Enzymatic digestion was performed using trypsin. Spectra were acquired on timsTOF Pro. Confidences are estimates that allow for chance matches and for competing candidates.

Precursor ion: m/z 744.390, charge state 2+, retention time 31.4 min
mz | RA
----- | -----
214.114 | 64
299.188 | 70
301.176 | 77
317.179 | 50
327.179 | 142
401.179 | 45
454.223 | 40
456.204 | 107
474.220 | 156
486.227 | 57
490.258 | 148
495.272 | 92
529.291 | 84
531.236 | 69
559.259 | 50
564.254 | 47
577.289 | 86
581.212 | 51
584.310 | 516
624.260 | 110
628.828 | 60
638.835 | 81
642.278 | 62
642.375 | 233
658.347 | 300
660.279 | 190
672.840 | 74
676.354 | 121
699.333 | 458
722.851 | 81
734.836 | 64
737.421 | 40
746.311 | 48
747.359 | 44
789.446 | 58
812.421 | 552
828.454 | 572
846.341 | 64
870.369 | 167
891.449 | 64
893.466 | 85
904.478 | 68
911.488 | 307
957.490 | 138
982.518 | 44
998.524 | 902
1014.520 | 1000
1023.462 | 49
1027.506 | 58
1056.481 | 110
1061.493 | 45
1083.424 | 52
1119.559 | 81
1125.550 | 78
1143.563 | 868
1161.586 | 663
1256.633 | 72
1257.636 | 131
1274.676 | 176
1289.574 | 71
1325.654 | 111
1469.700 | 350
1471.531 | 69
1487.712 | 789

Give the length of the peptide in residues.
Residue count: 13.

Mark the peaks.
584.310 y5
699.333 y6
812.421 y7
911.488 y8
998.524 y9
1161.586 y10
1274.676 y11
214.114 b2
490.258 b4
577.289 b5
676.354 b6
789.446 b7
904.478 b8
893.466 y8-18
1143.563 y10-18
1256.633 y11-18
1257.636 y11-17
628.828 y11-18^2
658.347 b6-18

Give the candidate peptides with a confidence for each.
NVIYSVLDPNPTR
Match confidence: 0.99
Other contenders: n/a

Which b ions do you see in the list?
b2, b4, b5, b6, b7 and b8.